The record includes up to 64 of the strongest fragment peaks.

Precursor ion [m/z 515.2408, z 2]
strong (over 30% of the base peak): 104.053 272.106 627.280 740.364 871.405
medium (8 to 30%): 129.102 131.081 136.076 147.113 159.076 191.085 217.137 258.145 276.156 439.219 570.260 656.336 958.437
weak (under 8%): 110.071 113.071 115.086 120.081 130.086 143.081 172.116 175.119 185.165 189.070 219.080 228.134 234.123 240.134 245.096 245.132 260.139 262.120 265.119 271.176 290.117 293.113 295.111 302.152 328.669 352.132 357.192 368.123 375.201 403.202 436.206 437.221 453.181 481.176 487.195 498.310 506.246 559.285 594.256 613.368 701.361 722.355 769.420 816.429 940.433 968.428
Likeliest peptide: ASMLGMYEK [confident, 99%]
Modified residues: none; Chemical formula: C44H72N10O14S2; Mass error: -0.0 ppm; Explained intensity: 82%; Backbone bonds with an ion: 8 of 8; Source protein: Uncharacterized protein (Amuc_0513, B2UNY1); Taxon: Akkermansia muciniphila; Measured neutral mass: 1028.467 Da; Residues the ladder does not order: none
Fragment assignments: {"104.053": "immonium M", "129.102": "y1-H2O", "130.086": "y1-NH3", "131.081": "a2", "136.076": "immonium Y", "147.113": "y1", "159.076": "b2", "189.070": "GM internal", "191.085": "SM-CO internal", "217.137": "ML-CO internal", "219.080": "SM internal", "245.132": "ML internal", "258.145": "y2-H2O", "262.120": "a3", "265.119": "YE-CO internal", "272.106": "b3-H2O", "276.156": "y2", "290.117": "b3", "293.113": "YE internal", "295.111": "MY internal", "302.152": "MLG internal", "352.132": "GMY internal", "403.202": "b4", "436.206": "y7²⁺", "439.219": "y3", "481.176": "GMYE internal", "570.260": "y4", "627.280": "y5", "722.355": "y6-H2O", "740.364": "y6", "871.405": "y7", "940.433": "y8-H2O", "958.437": "y8"}

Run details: Taxonomy: Akkermansia muciniphila ATCC BAA-835. Conditions of this sample: strain: MucT (ATCC BAA-835); material: cells; medium: basal medium; treatment: vehicle control; time: 21 h. The enzyme used for digestion was trypsin. Acquisition: HCD on Orbitrap Exploris 480.